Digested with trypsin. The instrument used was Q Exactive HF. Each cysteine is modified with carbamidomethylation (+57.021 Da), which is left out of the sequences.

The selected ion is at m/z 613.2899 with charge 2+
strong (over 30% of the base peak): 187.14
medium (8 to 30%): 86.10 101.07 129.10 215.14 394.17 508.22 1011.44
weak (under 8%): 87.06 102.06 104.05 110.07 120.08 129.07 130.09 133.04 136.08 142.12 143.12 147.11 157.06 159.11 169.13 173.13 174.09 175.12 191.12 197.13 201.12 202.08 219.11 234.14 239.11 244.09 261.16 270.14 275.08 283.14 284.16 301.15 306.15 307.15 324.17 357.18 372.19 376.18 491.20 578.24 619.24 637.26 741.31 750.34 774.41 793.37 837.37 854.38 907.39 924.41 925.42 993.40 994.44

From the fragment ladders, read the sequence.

A precursor at m/z 613.2899 with charge 2+ means a neutral mass of 1224.565 Da.

With water plus a proton (19.018) as the starting point, the y ladder from the C-terminus reads:
y1 147.11: +128.09 = K
y2 234.14: +87.03 = S
y3 394.17: +160.03 = C(+57.02)
y4 508.22: +114.05 = N
y5 637.26: +129.04 = E
y6 750.34: +113.08 = L/I
y7 837.37: +87.03 = S
y8 924.41: +87.04 = S
y9 1011.44: +87.03 = S
The gap from the last y ion to the whole peptide (MH+) is 214.13, which corresponds to a gap that fits L/I + T (order open)

Reading, N- to C-terminus: <214.13>SSSLENCSK (unresolved stretches are given as masses). Leu and Ile weigh the same, so both are written L.

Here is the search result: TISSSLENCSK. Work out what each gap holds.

214.13 Da is TI, whose residues add up to 214.132.
The whole peptide comes to 1224.566 Da, against 1224.565 measured.

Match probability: 99%
Peaks accounted for:
ion	m/z
y1	147.11
y2	234.14
y3	394.17
y4	508.22
y5	637.26
y6	750.34
y7	837.37
y8	924.41
y9	1011.44
b2	215.14
y1-18	129.10
y1-17	130.09
y5-18	619.24
b2-18	197.13
b3-18	284.16
a2	187.14
internal IS-28	173.13
internal IS	201.12
internal EN	244.09
internal NC	275.08
internal LEN	357.18
Imm-L/I	86.10
Imm-N	87.06
Imm-E	102.06
Imm-C(cam)	133.04